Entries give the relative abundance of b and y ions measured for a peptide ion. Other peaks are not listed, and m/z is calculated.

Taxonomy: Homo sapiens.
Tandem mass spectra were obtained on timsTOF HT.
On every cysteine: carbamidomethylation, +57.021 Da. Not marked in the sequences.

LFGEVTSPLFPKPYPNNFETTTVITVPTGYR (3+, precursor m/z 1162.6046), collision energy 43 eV
[447.224,54] <b4>
[503.290,26] <y9 2+>
[546.292,57] <b5>
[593.304,67] <y5>
[647.340,26] <b6>
[692.373,71] <y6>
[719.383,37] <y13 2+>
[734.372,97] <b7>
[793.420,100] <y7>
[831.425,29] <b8>
[849.938,38] <y15 2+>
[906.504,97] <y8>
[944.509,26] <b9>
[955.486,44] <y17 2+>
[1005.573,43] <y9>
[1025.028,57] <b18 2+>
[1085.544,34] <y19 2+>
[1089.549,36] <b19 2+>
[1091.577,26] <b10>
[1106.620,41] <y10>
[1140.073,50] <b20 2+>
[1149.592,52] <y20 2+>
[1188.630,43] <b11>
[1190.597,26] <b21 2+>
[1198.118,39] <y21 2+>
[1207.668,20] <y11>
[1241.120,48] <b22 2+>
[1271.652,44] <y22 2+>
[1290.655,52] <b23 2+>
[1308.716,32] <y12>
[1328.194,33] <y23 2+>
[1347.197,56] <b24 2+>
[1376.721,38] <y24 2+>
[1397.721,32] <b25 2+>
[1420.237,46] <y25 2+>
[1447.255,43] <b26 2+>
[1470.761,30] <y26 2+>
[1520.295,21] <y27 2+>
[1576.841,30] <b14>
[1584.827,31] <y14>

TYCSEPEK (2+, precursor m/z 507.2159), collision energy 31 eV
[276.155,39] <y2>
[373.208,100] <y3>
[502.251,60] <y4>
[589.283,36] <y5>
[749.313,26] <y6>
[912.377,36] <y7>

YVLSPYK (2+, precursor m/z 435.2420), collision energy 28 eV
[263.139,31] <b2>
[310.176,19] <y2>
[407.229,37] <y3>
[494.261,46] <y4>
[607.345,100] <y5>
[706.413,39] <y6>

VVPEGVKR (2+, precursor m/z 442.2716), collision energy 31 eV
[303.214,21] <y2>
[459.304,41] <y4>
[588.346,62] <y5>
[685.399,100] <y6>
[784.468,12] <y7>

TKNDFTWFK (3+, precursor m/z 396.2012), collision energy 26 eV
[230.114,30] <b4 2+>
[294.181,88] <y2>
[344.193,71] <b3>
[459.220,100] <b4>
[480.261,74] <y3>
[543.274,35] <y8 2+>
[581.308,52] <y4>
[606.288,26] <b5>
[843.404,38] <y6>

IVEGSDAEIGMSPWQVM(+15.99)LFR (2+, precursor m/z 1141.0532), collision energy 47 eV
[322.187,15] <y2>
[435.271,18] <y3>
[486.256,25] <b5>
[582.307,21] <y4>
[601.283,16] <b6>
[672.320,36] <b7>
[681.375,25] <y5>
[801.362,67] <b8>
[809.434,9] <y6>
[914.447,100] <b9>
[971.468,19] <b10>
[995.513,7] <y7>
[1092.566,37] <y8>
[1102.509,39] <b11>
[1179.598,46] <y9>
[1189.541,14] <b12>
[1310.638,13] <y10>
[1367.660,26] <y11>
[1472.673,11] <b14>
[1480.744,27] <y12>
[1600.731,14] <b15>
[1609.786,17] <y13>
[1680.824,12] <y14>